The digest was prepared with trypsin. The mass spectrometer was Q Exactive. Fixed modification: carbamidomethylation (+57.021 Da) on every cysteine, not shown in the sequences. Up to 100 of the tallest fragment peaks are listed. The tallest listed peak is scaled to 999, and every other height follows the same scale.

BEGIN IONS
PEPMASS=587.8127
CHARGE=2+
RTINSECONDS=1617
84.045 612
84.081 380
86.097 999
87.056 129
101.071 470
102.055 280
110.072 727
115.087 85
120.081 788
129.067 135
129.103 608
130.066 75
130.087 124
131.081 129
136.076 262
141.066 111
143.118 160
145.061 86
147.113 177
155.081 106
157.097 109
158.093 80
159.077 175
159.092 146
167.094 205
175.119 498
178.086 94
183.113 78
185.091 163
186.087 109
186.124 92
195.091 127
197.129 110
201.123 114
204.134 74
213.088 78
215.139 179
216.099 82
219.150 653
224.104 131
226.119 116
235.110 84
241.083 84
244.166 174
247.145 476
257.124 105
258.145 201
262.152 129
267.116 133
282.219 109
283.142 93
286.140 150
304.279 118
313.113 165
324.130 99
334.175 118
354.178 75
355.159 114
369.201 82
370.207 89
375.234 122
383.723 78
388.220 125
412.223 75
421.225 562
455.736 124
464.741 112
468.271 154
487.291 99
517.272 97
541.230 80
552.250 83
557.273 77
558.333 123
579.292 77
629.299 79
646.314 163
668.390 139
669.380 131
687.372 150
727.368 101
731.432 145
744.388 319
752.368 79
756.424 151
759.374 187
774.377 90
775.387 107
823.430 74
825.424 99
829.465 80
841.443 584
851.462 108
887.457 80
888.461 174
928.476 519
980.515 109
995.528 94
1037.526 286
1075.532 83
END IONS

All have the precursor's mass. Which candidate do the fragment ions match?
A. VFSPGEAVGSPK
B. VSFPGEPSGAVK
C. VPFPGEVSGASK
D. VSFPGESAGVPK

Answer: A
Counting the matched b and y ions gives 12 for A, 8 for B, 3 for C and 9 for D.

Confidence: 0.99
Ion assignments:
y1	147.113
y2	244.166
y4	388.220
y5	487.291
y7	687.372
y8	744.388
y9	841.443
y9++	421.225
y10	928.476
y10++	464.741
b2	247.145
b3	334.175
y1-H2O	129.103
y1-NH3	130.087
y4-H2O	370.207
y8-NH3	727.368
y9-H2O	823.430
y9-H2O++	412.223
y10-H2O++	455.736
a2	219.150
p-NH3++	579.292
int. PGEA	355.159
immonium E-H2O	84.045
immonium K-NH3	84.081
immonium E	102.055
immonium F	120.081
Probable co-eluting peptide: HGEFTLDTVR, charge 2, m/z 587.80; its peaks: y1 175.119, b3 324.130, y3 375.234, y7 851.462, y9 1037.526